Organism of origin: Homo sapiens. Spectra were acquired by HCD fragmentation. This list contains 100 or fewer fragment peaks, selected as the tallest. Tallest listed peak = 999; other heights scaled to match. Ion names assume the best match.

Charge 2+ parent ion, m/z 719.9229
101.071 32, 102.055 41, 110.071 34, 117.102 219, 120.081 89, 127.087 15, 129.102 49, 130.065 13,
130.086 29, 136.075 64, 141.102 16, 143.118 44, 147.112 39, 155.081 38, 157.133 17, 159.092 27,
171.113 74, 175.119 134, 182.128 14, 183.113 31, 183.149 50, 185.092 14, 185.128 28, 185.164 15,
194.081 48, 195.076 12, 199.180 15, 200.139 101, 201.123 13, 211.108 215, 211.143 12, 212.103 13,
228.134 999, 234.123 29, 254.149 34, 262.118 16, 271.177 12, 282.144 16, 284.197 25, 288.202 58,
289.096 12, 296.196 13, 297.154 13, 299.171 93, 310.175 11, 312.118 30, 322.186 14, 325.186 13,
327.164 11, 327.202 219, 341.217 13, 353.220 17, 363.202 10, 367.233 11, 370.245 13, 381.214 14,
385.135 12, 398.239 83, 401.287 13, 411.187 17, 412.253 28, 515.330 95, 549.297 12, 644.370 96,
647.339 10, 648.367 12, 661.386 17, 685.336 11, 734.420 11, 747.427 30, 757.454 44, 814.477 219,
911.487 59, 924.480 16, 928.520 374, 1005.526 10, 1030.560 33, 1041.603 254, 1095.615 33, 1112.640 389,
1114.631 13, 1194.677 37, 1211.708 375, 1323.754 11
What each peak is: 101.071 [imm. Q], 102.055 [imm. E], 143.118 [int. VA-CO], 157.133 [int. AL-CO], 171.113 [int. VA], 175.119 [y_1], 185.128 [int. AL], 200.139 [a_2], 211.108 [b_2-NH3], 228.134 [b_2], 271.177 [y_2-NH3], 284.197 [int. VAL], 288.202 [y_2], 299.171 [int. QVA], 310.175 [b_3-NH3], 327.202 [b_3], 341.217 [int. NIL], 370.245 [a_4], 381.214 [b_4-NH3], 398.239 [b_4], 401.287 [y_3], 412.253 [int. QVAL], 515.330 [y_4], 644.370 [y_5], 661.386 [y_12-H2O^2], 757.454 [y_6], 814.477 [y_7], 911.487 [y_8-NH3], 928.520 [y_8], 1041.603 [y_9], 1095.615 [y_10-NH3], 1112.640 [y_10], 1194.677 [y_11-NH3], 1211.708 [y_11]
Leading candidate: VQVALNGLENILR (confidence 0.99)
Formula: C63H111N19O19; Theoretical neutral mass: 1437.8304 Da; Mass error: +0.6 ppm